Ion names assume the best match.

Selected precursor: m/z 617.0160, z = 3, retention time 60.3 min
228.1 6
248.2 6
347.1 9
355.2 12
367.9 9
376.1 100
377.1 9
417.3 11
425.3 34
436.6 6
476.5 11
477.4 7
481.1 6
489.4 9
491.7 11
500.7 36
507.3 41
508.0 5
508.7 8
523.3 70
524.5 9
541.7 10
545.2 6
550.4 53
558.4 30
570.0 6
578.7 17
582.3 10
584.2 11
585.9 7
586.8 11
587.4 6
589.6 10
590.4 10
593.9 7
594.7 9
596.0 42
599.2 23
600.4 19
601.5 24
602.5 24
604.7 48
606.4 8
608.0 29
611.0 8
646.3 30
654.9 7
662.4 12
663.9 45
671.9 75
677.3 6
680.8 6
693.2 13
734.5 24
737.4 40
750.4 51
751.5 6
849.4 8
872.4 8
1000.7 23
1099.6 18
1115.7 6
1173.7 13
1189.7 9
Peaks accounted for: 376.1 -> y1, 523.3 -> y2, 693.2 -> y3, 347.1 -> y3++, 750.4 -> y4, 849.4 -> y5, 425.3 -> y5++, 489.4 -> y6++, 646.3 -> b4, 872.4 -> b6, 436.6 -> b6++, 1000.7 -> b7, 500.7 -> b7++, 1099.6 -> b8, 550.4 -> b8++, 578.7 -> b9++, 663.9 -> b10++, 737.4 -> b11++, 491.7 -> b7-H2O++, 570.0 -> b9-H2O++, 654.9 -> b10-H2O++, 611.0 -> p-H2O+++, 377.1 -> y1 iso1, 751.5 -> y4 iso1
Likeliest peptide: (tmt)-IMATPEQVGK(ac)M(ox)K(tmt), 0.99
Formula: C75[13C]8H143N17[15N]2O23S2; Calculated monoisotopic mass: 1848.0255 Da; Precursor mass error: +0.4 ppm; Matched intensity: 50%; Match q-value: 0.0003; From protein: X-ray repair cross-complementing protein 6 (XRCC6, P12956); Protein's organism: Homo sapiens; Neutral mass: 1848.026 Da; Order not fixed by the main ion series: I1-T4, P5-E6

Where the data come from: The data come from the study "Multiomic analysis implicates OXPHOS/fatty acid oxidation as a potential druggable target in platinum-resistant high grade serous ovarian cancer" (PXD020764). The sample analysed here came from Homo sapiens. Conditions of this sample: material: cells; health: high grade serous ovarian cancer; extract: acetyl-lysine peptide enrichment (acetylome); multiplexed conditions: cell line pairs (platinum-sensitive and resistant), carboplatin 8 h, 24 h or vehicle, plus bridge channel. Peptides were generated by digestion with trypsin. Data were collected with CID fragmentation on Orbitrap Fusion. Low-resolution MS/MS; allow 0.5 m/z on fragment masses.